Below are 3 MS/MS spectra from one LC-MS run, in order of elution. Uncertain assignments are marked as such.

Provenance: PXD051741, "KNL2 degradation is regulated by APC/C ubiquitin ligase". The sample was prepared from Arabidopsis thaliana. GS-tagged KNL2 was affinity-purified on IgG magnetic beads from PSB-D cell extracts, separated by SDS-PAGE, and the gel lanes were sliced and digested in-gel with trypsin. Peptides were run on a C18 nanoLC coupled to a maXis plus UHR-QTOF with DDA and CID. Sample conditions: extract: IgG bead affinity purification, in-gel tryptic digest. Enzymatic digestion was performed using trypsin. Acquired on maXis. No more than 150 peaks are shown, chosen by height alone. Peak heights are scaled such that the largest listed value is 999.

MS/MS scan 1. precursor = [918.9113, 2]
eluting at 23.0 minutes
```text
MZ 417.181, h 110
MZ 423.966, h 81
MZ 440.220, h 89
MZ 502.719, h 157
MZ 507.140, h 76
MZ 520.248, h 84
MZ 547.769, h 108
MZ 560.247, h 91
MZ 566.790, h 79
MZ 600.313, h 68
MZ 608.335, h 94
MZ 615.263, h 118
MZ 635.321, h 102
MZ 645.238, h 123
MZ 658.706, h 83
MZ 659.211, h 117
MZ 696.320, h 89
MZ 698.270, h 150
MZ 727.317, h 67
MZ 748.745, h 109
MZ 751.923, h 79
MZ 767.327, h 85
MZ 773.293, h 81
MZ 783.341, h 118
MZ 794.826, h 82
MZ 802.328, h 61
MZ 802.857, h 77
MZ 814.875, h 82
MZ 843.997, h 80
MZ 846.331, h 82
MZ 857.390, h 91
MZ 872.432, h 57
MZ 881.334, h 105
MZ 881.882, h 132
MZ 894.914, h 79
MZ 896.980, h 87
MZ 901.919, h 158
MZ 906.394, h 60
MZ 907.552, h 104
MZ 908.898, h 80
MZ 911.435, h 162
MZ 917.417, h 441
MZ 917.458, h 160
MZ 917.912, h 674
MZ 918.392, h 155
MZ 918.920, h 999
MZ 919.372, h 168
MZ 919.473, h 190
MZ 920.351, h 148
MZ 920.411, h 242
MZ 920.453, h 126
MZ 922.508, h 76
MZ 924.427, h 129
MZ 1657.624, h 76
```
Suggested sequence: unknown
Measured neutral mass: 1835.808 Da

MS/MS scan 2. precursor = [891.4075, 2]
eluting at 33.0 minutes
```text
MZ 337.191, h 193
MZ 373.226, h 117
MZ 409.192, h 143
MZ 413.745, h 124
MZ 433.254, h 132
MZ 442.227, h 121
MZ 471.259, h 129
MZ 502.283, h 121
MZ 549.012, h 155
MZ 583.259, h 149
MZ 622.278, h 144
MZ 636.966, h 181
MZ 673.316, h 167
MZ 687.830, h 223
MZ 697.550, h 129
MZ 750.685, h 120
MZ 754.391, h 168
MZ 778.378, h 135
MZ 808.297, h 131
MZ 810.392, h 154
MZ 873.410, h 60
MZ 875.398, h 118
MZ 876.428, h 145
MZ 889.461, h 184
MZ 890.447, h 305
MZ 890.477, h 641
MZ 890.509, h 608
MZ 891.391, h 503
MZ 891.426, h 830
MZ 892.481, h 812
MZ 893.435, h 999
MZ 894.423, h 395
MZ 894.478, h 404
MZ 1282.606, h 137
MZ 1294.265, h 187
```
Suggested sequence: unknown
Measured neutral mass: 1780.800 Da

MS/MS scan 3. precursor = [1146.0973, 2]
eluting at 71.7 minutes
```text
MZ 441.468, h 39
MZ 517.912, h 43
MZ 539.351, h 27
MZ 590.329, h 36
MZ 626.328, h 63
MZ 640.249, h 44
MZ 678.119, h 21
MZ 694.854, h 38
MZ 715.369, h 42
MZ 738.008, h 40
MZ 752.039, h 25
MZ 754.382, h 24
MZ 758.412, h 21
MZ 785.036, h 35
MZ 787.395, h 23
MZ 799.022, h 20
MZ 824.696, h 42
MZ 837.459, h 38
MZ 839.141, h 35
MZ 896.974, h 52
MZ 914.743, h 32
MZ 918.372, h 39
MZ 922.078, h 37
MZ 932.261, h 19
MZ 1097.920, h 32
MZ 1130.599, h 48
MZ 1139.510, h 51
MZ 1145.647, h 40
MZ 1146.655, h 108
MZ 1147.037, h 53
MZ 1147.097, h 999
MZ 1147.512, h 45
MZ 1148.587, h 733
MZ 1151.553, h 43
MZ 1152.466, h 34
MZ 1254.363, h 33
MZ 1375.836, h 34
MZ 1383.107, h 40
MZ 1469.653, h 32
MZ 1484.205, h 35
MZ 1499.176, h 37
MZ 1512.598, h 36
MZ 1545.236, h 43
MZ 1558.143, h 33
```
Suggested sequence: unassigned
Measured neutral mass: 2290.180 Da